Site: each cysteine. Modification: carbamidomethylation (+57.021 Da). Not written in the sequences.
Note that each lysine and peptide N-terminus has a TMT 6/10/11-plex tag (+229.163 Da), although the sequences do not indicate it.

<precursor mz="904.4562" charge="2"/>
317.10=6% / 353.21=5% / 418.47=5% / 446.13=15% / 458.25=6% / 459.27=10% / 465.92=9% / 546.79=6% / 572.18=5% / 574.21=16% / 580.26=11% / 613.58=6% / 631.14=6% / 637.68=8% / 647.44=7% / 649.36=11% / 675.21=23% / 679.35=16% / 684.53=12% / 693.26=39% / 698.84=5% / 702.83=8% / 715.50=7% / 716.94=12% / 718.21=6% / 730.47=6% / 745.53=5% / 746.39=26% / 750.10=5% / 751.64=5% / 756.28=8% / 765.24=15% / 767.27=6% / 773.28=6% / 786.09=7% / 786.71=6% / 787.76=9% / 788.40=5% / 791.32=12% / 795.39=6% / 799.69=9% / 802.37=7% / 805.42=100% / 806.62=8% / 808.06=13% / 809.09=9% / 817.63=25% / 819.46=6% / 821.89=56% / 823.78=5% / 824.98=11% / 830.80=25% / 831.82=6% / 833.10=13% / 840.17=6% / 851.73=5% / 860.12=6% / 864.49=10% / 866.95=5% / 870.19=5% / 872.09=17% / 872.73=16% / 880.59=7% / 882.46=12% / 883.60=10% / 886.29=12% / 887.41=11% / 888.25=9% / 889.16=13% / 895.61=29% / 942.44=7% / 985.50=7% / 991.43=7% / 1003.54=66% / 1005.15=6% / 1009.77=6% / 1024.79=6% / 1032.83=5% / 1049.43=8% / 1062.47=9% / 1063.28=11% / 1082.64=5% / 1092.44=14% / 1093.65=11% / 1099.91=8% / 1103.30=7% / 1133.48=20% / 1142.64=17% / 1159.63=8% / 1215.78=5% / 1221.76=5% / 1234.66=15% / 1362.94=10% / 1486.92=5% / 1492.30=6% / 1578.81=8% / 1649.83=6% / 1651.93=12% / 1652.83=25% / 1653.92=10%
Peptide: SEQTAAADRPEGSLF (prob. 0.99)
Chemical formula: C74[13C]4H123N20[15N]O28; Error: +1.5 ppm; Explained intensity: 44%; Cleavages seen: 10 of 14; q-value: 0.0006; Protein's organism: Paratrimastix pyriformis; Measured neutral mass: 1806.898 Da; Order taken from the database: A7-D8, P10-E11, G12-L14
Fragment assignments: b1 317.10; b2 446.13; b3 574.21; b9 2+ 580.26; a4 647.44; y6 649.36; b4 675.21; b11 2+ 693.26; b5 746.39; y7-NH3 788.40; y7 805.42; b6 817.63; b14 2+ 821.89; prec-H2O 2+ 895.61; b8-H2O 985.50; y9 991.43; b8 1003.54; y10 1062.47; y11 1133.48; b9-NH3 1142.64; b9 1159.63; y12 1234.66

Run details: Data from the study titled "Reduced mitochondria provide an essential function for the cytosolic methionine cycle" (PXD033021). organism=Paratrimastix pyriformis. Experimental condition: material: cells; tmt channels: differential centrifugation subcellular fractions (LOPIT). Protease: trypsin. Peptides were fragmented with CID and the spectra were recorded on Orbitrap Fusion. Low-resolution MS/MS; allow 0.5 m/z on fragment masses.